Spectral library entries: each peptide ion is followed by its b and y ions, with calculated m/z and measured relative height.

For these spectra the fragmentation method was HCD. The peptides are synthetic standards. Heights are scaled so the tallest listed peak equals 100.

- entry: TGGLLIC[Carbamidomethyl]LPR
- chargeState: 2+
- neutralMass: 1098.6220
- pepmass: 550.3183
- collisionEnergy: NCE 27
peak_mz, I(rel) [%], label
159.076, 10, b2
175.119, 2, y1
216.098, 40, b3
272.172, 16, y2
329.182, 41, b4
329.689, 2, y5(2+)
385.256, 10, y3
386.231, 5, y6(2+)
442.266, 31, b5
442.773, 2, y7(2+)
545.286, 69, y4
555.350, 8, b6
658.370, 100, y5
715.381, 3, b7
771.455, 94, y6
828.465, 1, b8
884.539, 7, y7
941.560, 12, y8
998.582, 4, y9

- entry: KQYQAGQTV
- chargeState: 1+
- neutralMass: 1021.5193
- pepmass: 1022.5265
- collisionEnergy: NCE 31
peak_mz, I(rel) [%], label
257.161, 30, b2
347.193, 11, y3
548.283, 53, b4
603.310, 19, y6
619.320, 71, b5
676.341, 59, b6
766.373, 37, y7
804.400, 100, b7
905.448, 44, b8

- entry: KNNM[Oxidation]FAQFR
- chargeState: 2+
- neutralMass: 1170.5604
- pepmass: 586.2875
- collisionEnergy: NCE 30
peak_mz, I(rel) [%], label
175.119, 30, y1
243.145, 20, b2
322.187, 26, y2
357.188, 6, b3
408.197, 3, y6(2+)
450.246, 27, y3
465.219, 6, y7(2+)
521.283, 53, y4
522.240, 7, y8(2+)
668.352, 79, y5
722.329, 4, b6
815.387, 27, y6
850.388, 7, b7
929.430, 63, y7
997.456, 6, b8
1043.473, 100, y8

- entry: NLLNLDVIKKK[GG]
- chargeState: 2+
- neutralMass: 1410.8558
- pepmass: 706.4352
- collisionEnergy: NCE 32
peak_mz, I(rel) [%], label
228.134, 96, b2
261.156, 21, y1
341.218, 60, b3
389.251, 37, y2
422.766, 3, y6(2+)
455.261, 20, b4
479.308, 6, y7(2+)
517.346, 38, y3
536.330, 19, y8(2+)
568.345, 13, b5
592.872, 58, y9(2+)
630.430, 32, y4
649.414, 19, y10(2+)
683.372, 5, b6
729.498, 23, y5
782.441, 7, b7
844.525, 66, y6
957.609, 42, y7
1071.652, 100, y8
1151.715, 8, b10
1184.736, 49, y9

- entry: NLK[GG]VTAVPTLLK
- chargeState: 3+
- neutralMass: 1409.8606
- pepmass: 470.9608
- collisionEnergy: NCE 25
peak_mz, I(rel) [%], label
147.113, 2, y1
228.134, 6, b2
260.197, 3, y2
286.194, 32, y5(2+)
335.729, 2, y6(2+)
371.216, 5, b6(2+)
373.281, 3, y3
420.751, 2, b7(2+)
470.272, 8, b3
474.329, 5, y4
569.341, 4, b4
571.381, 100, y5
592.374, 9, y10(2+)
648.916, 2, y11(2+)
670.450, 7, y6
741.425, 30, b6
840.494, 5, b7
842.535, 8, y8
941.603, 1, y9